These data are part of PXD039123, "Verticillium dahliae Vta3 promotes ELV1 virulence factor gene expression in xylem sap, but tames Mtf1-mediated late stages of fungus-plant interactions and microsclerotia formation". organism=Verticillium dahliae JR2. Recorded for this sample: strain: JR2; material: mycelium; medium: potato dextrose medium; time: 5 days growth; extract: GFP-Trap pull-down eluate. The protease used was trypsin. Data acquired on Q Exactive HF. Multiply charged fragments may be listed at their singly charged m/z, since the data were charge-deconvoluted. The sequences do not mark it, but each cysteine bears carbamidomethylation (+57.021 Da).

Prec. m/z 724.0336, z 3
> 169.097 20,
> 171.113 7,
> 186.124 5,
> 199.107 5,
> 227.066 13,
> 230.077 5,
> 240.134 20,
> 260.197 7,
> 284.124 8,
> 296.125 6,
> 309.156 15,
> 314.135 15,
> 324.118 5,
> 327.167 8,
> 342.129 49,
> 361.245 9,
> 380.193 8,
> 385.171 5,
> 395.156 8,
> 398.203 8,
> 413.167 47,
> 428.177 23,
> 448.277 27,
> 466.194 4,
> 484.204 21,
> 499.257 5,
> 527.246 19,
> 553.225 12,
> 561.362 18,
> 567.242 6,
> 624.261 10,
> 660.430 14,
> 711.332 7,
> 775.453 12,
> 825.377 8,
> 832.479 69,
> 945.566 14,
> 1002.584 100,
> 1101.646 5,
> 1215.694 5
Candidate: [+42.0106]-SDPAASAPTDNVGLGDVLSTLK
Assignment confidence: firm, 99%
Modified residues: acetylation on the N-terminus
Precursor error: -0.5 ppm
Matched intensity: 91%
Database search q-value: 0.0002
Observed mass: 2169.079 Da
Residues whose order the peaks leave open: S1-P3, S6-D10, L21-K22
Fragment matches:
169.10,internal PA
171.11,internal GL
199.11,internal PT
227.07,b2-H2O
230.08,internal DN
240.13,internal PAA
260.20,y2
284.12,internal DPA
314.14,a3
324.12,b3-H2O
327.17,internal PAAS
342.13,b3
361.25,y3
385.17,a4
395.16,b4-H2O
398.20,internal PAASA
413.17,b4
428.18,internal PTDN
448.28,y4
466.19,b5-H2O
484.20,b5
527.25,internal PTDNV
553.23,b6-H2O
561.36,y5
624.26,b7-H2O
660.43,y6
775.45,y7
832.48,y8
945.57,y9
1002.58,y10
1101.65,y11
1215.69,y12